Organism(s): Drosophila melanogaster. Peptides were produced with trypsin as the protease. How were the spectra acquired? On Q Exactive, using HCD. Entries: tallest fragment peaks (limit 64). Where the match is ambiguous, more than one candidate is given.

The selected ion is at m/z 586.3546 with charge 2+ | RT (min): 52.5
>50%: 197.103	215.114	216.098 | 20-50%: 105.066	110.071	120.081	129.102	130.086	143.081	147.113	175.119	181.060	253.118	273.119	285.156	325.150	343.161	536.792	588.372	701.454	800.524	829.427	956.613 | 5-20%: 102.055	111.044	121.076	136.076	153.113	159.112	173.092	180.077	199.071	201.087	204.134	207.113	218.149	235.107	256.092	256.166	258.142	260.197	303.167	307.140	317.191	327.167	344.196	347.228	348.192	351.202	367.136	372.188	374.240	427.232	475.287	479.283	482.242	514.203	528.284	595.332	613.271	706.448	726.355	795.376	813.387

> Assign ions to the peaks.
147.113 → y1+ +K
218.149 → y2+ +A
374.240 → y4+ +GV
475.287 → y5+ +T
588.372 → y6+ +L
701.454 → y7+ +I
800.524 → y8+ +V
956.613 → y10+ +GV
216.098 → b2+ +SQ
273.119 → b3+ +G
372.188 → b4+ +V
129.102 → y1-H2O+
130.086 → y1-NH3+
199.071 → b2-NH3+
256.092 → b3-NH3+
256.166 → int GVV
258.142 → int TGV
285.156 → int QGV

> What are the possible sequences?
SQGVVILTGVAK (secure)

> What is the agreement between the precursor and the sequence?
We calculate m/z 586.3559, so the error is -2.2 ppm.

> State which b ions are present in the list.
b2, b3 and b4.